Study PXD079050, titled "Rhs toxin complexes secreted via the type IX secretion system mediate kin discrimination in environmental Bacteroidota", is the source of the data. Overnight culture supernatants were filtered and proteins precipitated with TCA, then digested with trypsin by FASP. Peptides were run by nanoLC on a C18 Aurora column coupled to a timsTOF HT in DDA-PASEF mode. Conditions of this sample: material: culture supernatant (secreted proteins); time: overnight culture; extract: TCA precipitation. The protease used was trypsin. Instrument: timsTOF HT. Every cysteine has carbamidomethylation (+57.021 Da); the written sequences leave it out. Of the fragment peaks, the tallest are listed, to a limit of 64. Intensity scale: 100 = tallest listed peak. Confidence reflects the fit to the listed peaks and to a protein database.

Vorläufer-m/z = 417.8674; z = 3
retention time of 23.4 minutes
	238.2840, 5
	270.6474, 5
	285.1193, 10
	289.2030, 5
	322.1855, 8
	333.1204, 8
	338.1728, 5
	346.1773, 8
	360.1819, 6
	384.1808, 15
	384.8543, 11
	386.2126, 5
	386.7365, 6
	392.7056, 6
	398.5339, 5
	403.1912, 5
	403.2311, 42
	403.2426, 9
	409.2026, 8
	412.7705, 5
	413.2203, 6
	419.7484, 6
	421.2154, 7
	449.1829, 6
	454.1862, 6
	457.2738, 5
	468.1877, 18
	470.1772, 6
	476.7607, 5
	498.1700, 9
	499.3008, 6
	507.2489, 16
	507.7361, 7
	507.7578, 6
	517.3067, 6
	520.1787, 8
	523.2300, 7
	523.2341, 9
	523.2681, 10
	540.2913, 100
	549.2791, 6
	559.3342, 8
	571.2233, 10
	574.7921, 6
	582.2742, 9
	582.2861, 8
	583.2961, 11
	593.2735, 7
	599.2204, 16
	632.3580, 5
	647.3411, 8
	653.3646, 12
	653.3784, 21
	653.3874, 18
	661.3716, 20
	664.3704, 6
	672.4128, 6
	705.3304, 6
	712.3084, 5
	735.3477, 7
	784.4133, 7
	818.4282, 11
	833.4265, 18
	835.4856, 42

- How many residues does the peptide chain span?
  Its length is 11 residues.

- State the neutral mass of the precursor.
  The value is 1250.580 Da, the product of (m/z − 1.00728) and 3.

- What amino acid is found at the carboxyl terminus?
  Arginine [R].

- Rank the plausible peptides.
  1. THGDGMIHIDR, 0.99

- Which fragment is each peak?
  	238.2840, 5 n/a
	270.6474, 5 y4 2+
	285.1193, 10 n/a
	289.2030, 5 n/a
	322.1855, 8 n/a
	333.1204, 8 n/a
	338.1728, 5 n/a
	346.1773, 8 n/a
	360.1819, 6 n/a
	384.1808, 15 n/a
	384.8543, 11 n/a
	386.2126, 5 n/a
	386.7365, 6 n/a
	392.7056, 6 y6 2+
	398.5339, 5 n/a
	403.1912, 5 n/a
	403.2311, 42 y3
	403.2426, 9 n/a
	409.2026, 8 n/a
	412.7705, 5 n/a
	413.2203, 6 n/a
	419.7484, 6 n/a
	421.2154, 7 y7 2+
	449.1829, 6 n/a
	454.1862, 6 n/a
	457.2738, 5 n/a
	468.1877, 18 b5
	470.1772, 6 n/a
	476.7607, 5 n/a
	498.1700, 9 n/a
	499.3008, 6 n/a
	507.2489, 16 y9 2+
	507.7361, 7 n/a
	507.7578, 6 n/a
	517.3067, 6 n/a
	520.1787, 8 n/a
	523.2300, 7 n/a
	523.2341, 9 n/a
	523.2681, 10 y4-NH3
	540.2913, 100 y4
	549.2791, 6 n/a
	559.3342, 8 n/a
	571.2233, 10 n/a
	574.7921, 6 n/a
	582.2742, 9 n/a
	582.2861, 8 n/a
	583.2961, 11 n/a
	593.2735, 7 n/a
	599.2204, 16 b6
	632.3580, 5 n/a
	647.3411, 8 n/a
	653.3646, 12 n/a
	653.3784, 21 y5
	653.3874, 18 n/a
	661.3716, 20 n/a
	664.3704, 6 n/a
	672.4128, 6 n/a
	705.3304, 6 n/a
	712.3084, 5 b7
	735.3477, 7 n/a
	784.4133, 7 y6
	818.4282, 11 n/a
	833.4265, 18 n/a
	835.4856, 42 n/a